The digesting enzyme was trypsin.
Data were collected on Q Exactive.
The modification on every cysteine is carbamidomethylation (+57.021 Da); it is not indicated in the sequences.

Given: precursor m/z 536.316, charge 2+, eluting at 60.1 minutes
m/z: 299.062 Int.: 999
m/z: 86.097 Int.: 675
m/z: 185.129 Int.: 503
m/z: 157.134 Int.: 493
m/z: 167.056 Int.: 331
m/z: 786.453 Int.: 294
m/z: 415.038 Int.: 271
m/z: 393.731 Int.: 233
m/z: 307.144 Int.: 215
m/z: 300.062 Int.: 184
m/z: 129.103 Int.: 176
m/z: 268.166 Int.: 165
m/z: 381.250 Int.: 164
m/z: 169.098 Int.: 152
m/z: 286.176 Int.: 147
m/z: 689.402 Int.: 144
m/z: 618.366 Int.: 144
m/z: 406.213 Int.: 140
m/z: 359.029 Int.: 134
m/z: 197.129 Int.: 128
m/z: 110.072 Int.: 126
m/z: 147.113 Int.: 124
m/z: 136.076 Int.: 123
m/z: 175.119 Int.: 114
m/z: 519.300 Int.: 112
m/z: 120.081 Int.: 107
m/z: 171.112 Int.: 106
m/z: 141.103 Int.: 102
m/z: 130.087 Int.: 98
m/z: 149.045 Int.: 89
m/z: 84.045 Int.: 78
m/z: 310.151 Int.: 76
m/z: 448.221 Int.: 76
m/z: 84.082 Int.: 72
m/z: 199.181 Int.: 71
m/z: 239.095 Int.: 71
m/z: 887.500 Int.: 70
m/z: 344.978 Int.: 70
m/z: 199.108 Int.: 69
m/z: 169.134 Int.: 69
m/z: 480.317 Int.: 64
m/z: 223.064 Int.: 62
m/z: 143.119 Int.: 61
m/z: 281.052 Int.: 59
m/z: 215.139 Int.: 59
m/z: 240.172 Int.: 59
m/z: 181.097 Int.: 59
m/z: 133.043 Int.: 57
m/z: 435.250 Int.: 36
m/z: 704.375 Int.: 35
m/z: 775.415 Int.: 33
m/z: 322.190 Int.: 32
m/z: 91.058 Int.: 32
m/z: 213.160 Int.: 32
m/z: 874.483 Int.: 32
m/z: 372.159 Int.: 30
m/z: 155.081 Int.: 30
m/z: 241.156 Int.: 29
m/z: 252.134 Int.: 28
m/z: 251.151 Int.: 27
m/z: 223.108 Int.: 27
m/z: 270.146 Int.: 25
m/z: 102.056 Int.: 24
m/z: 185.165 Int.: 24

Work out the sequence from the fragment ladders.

The 2+ precursor at m/z 536.316 corresponds to a neutral mass of 1070.617 Da.

y ions in order from the C-terminus, measured from water plus a proton (19.018):
y1 147.113: +128.095 = K
y2 307.144: +160.031 = C(+57.02)
y3 406.213: +99.069 = V
y4 519.300: +113.087 = L/I
y5 618.366: +99.066 = V
y6 689.402: +71.036 = A
y7 786.453: +97.051 = P
y8 887.500: +101.047 = T
Going from the last y ion to the whole peptide (MH+): 184.12 = possibly A + L/I (order not shown)

b fragments, read from the N-terminus, starting with one proton (1.007):
b2 185.129: +184.122 = possibly A + L/I (order not shown)
b3 286.176: +101.047 = T

From these steps alone: [184.122 Da]TPAVLVCK. Leu and Ile weigh the same, so both are written L.

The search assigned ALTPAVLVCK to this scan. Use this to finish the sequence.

The gap of 184.122 is AL, calculated 184.121.
Whole peptide: calculated 1070.616 Da, measured 1070.617.

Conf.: 99%
Assigned peaks: 84.08: Imm-K-NH3; 86.10: Imm-L/I; 129.10: y1-H2O; 130.09: y1-NH3; 133.04: Imm-C(cam); 141.10: int. PA-CO; 143.12: int. AV-CO; 147.11: y1; 157.13: a2; 169.10: int. PA; 171.11: int. AV; 181.10: int. TP-H2O; 185.13: b2; 185.17: int. VL-CO; 197.13: int. LT-H2O; 199.11: int. TP; 213.16: int. VL; 215.14: int. LT; 252.13: int. TPA-H2O; 268.17: b3-H2O; 270.15: int. TPA; 286.18: b3; 307.14: y2; 381.25: int. PAVL; 393.73: y7²⁺; 406.21: y3; 435.25: y8-H2O²⁺; 480.32: int. PAVLV; 519.30: y4; 618.37: y5; 689.40: y6; 786.45: y7; 887.50: y8